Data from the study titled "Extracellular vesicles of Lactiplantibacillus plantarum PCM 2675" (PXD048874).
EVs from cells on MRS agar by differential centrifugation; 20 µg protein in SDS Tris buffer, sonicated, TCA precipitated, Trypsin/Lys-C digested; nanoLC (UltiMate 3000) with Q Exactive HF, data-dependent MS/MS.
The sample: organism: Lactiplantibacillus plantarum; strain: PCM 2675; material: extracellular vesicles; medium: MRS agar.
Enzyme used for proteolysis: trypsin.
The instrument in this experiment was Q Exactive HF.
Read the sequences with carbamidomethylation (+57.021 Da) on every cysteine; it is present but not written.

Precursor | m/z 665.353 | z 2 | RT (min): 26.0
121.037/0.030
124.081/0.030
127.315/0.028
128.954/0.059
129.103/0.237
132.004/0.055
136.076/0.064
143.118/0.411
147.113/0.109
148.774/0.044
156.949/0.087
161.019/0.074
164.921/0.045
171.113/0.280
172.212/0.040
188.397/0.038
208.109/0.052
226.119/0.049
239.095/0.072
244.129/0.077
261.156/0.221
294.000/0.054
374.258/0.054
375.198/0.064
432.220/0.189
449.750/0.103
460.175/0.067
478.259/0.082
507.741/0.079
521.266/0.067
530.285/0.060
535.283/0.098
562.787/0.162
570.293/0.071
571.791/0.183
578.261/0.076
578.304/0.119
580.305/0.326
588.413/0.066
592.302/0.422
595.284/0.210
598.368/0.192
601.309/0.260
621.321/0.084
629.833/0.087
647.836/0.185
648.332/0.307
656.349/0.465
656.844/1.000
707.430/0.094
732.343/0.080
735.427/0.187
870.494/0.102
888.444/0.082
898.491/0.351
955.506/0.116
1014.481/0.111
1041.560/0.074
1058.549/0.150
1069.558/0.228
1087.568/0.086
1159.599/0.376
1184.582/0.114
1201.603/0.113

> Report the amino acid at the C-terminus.
Lysine, symbol K.

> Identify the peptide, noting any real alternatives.
1. AISGLRHYGNNK 99%

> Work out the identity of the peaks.
y1: 147.113
y2: 261.156
y3: 375.198
y4: 432.220
y5: 595.284
y6: 732.343
y7: 888.444
y9: 1058.549
y11++: 629.833
b6: 598.368
b7: 735.427
b8: 898.491
b8++: 449.750
b9: 955.506
b9++: 478.259
b10: 1069.558
b10++: 535.283
b11++: 592.302
y1-H2O: 129.103
y2-NH3: 244.129
y5-NH3: 578.261
y9-NH3++: 521.266
y11-NH3++: 621.321
a7: 707.430
a8: 870.494
a10: 1041.560
precursor-H2O++: 656.349
precursor-NH3++: 656.844
internal-GL-CO: 143.118
internal-GL: 171.113
Y immonium: 136.076

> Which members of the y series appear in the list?
y1, y2, y3, y4, y5, y6, y7, y9 and y11.

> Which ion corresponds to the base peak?
At m/z 656.844 the ion is precursor-NH3++, which denotes the whole peptide after loss of ammonia.

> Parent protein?
Lysozyme (Nizo2260_0033, A0AB34Y831, Lactiplantibacillus plantarum), residues 599 to 610; the same sequence is also encoded elsewhere (other genes: 1).

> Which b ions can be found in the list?
b6, b7, b8, b9, b10 and b11.